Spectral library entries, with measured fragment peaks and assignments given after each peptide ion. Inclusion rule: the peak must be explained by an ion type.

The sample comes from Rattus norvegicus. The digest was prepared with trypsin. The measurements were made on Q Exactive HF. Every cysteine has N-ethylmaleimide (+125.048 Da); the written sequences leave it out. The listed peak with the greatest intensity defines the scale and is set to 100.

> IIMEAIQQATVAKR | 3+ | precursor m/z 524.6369
175.119|59 "y1"
199.180|100 "a2"
227.175|28 "b2"
332.127|45 "int MEA"
374.251|11 "y3"
442.754|16 "y8-NH3^2+"
445.209|10 "int IMEA"
543.323|14 "y10^2+"
574.367|21 "y5"
645.407|26 "y6"
673.367|21 "y12^2+"
773.463|32 "y7"
884.490|13 "y8-NH3"
901.519|47 "y8"
1085.632|10 "y10"
Confidence: almost certain, 99%

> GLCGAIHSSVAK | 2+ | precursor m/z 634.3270
110.071|9 "H immonium"
129.102|29 "y1-H2O"
130.086|20 "y1-NH3"
143.118|100 "a2"
147.112|33 "y1"
171.112|21 "b2"
200.139|6 "y2-H2O"
218.149|26 "y2"
225.098|5 "int HS"
286.085|11 "int CG"
314.672|3 "y6^2+"
357.122|22 "int CGA"
371.215|4 "y7^2+"
379.206|4 "int GAIH"
399.168|7 "b3"
404.249|10 "y4"
406.734|3 "y8^2+"
411.196|3 "int HSSV"
435.245|6 "y9^2+"
491.282|25 "y5"
499.233|11 "a5"
527.229|8 "b5"
540.265|4 "y10-H2O^2+"
549.273|46 "y10^2+"
610.328|6 "y6-H2O"
628.340|41 "y6"
741.426|21 "y7"
777.367|5 "b7"
812.459|8 "y8"
851.470|3 "y9-H2O"
864.395|3 "b8"
869.482|42 "y9"
951.437|10 "b9"
1032.489|3 "b10-H2O"
1050.492|3 "b10"
1097.538|31 "y10"
1121.533|4 "b11"
Confidence: almost certain, 99%

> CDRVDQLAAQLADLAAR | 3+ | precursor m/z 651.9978
143.081|6 "int AA"
157.133|10 "int LA-CO"
158.092|7 "y1-NH3"
175.119|27 "y1"
185.127|9 "int LA"
200.102|18 "int AQ"
201.068|8 "a1"
201.122|15 "int DL-CO"
229.117|6 "int DL"
246.155|13 "y2"
317.193|12 "y3"
371.193|8 "int ADLA"
420.238|6 "y8-H2O^2+"
421.675|18 "b6^2+"
430.275|51 "y4"
478.219|10 "b7^2+"
513.732|9 "b8^2+"
545.303|47 "y5"
616.342|100 "y6"
714.279|22 "b5"
729.424|62 "y7"
840.448|13 "y8-NH3"
842.341|64 "b6"
857.484|25 "y8"
927.429|13 "a7"
928.528|32 "y9"
955.423|36 "b7"
1026.464|36 "b8"
1069.500|11 "a9"
1097.510|23 "b9"
1197.558|8 "a10"
1225.554|25 "b10"
Confidence: almost certain, 99%